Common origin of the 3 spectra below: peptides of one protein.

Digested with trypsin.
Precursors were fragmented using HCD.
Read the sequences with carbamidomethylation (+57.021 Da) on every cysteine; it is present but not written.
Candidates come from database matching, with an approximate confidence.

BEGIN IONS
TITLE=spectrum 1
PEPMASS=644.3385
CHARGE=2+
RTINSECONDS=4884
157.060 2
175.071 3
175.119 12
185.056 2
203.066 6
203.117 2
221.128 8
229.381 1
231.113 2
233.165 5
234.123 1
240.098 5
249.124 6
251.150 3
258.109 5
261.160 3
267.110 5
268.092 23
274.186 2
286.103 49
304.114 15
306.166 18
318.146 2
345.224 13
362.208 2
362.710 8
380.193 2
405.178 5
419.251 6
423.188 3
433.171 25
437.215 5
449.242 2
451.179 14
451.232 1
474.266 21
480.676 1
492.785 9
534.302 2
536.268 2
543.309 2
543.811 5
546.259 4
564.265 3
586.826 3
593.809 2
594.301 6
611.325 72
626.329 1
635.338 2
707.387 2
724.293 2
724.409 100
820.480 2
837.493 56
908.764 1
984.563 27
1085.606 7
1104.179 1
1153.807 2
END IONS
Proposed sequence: DSTFIIHEAVR, 99%
Peak labels: 175.07 is a2, 175.12 is y1, 185.06 is b2-H2O, 203.07 is b2, 221.13 is TF-CO internal, 231.11 is TF-H2O internal, 233.17 is FI-CO internal, 249.12 is TF internal, 251.15 is IH internal, 261.16 is FI internal, 267.11 is HE internal, 274.19 is y2, 286.10 is b3-H2O, 304.11 is b3, 306.17 is y5++, 345.22 is y3, 362.21 is TFI internal, 362.71 is y6++, 380.19 is IHE internal, 419.25 is y7++, 423.19 is a4, 433.17 is b4-H2O, 437.22 is HEAV internal, 449.24 is STFI internal, 451.18 is b4, 451.23 is IHEA internal, 474.27 is y4, 492.79 is y8++, 534.30 is y9-H2O++, 536.27 is a5, 543.31 is y9++, 546.26 is b5-H2O, 564.27 is b5, 586.83 is y10++, 594.30 is y5-NH3, 611.33 is y5, 635.34 is precursor-H2O++, 707.39 is y6-NH3, 724.41 is y6, 837.49 is y7, 984.56 is y8, 1085.61 is y9

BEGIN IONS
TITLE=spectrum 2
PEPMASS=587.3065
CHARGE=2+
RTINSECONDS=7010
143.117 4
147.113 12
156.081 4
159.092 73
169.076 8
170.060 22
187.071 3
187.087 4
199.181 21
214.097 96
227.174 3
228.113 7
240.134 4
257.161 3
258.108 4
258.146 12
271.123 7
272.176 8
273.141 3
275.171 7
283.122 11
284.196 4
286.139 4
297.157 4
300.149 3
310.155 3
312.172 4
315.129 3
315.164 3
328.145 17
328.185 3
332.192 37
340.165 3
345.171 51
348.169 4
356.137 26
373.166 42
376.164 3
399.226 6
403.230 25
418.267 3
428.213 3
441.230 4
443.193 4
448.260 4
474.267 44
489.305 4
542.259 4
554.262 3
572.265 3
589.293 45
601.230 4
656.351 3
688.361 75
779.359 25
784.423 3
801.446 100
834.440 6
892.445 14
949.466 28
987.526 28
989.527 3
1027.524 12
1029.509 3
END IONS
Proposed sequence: WWIVDAAGQK, 99%
Peak labels: 147.11 is y1, 159.09 is immonium W, 187.07 is DA internal, 257.16 is y2-H2O, 258.11 is DAA internal, 258.15 is y2-NH3, 275.17 is y2, 286.14 is VDA internal, 315.13 is DAAG internal, 315.16 is y3-NH3, 328.19 is IVD internal, 332.19 is y3, 345.17 is a2, 373.17 is b2, 399.23 is IVDA internal, 403.23 is y4, 474.27 is y5, 572.27 is y6-NH3, 589.29 is y6, 688.36 is y7, 784.42 is y8-NH3, 801.45 is y8, 987.53 is y9

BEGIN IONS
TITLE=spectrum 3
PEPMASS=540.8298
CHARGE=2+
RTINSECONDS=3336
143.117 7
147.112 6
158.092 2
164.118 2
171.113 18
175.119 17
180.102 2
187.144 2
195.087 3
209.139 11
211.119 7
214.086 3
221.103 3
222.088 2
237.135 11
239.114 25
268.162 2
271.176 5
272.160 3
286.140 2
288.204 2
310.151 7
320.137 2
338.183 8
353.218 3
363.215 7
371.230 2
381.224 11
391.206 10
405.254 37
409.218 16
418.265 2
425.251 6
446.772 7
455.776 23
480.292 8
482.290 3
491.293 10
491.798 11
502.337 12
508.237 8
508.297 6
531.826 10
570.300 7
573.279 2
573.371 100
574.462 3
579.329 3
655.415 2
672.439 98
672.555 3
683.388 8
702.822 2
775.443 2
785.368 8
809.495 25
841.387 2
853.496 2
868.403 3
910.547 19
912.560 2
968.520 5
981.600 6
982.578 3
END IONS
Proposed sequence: VATHVATILR, 99%
Peak labels: 143.12 is a2, 158.09 is y1-NH3, 171.11 is b2, 175.12 is y1, 209.14 is HV-CO internal, 211.12 is TH-CO internal, 221.10 is TH-H2O internal, 237.14 is HV internal, 239.11 is TH internal, 271.18 is y2-NH3, 272.16 is b3, 288.20 is y2, 310.15 is ATH internal, 338.18 is THV internal, 381.22 is a4, 391.21 is b4-H2O, 405.25 is y7++, 409.22 is b4, 446.77 is y8-H2O++, 455.78 is y8++, 482.29 is y9-H2O++, 491.29 is y9++, 491.80 is y9++ iso1, 502.34 is y4, 531.83 is precursor-H2O++, 573.37 is y5, 579.33 is b6, 655.42 is y6-NH3, 672.44 is y6, 775.44 is b8-H2O, 809.50 is y7, 910.55 is y8

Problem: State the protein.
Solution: Large ribosomal subunit protein uL13 (rplM, Q6MQH5, Bdellovibrio bacteriovorus).

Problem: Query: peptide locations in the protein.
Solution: WWIVDAAGQK (15-24), VATHVATILR (28-37), DSTFIIHEAVR (96-106).

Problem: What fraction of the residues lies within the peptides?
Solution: Coverage = 31/146 residues = 21%.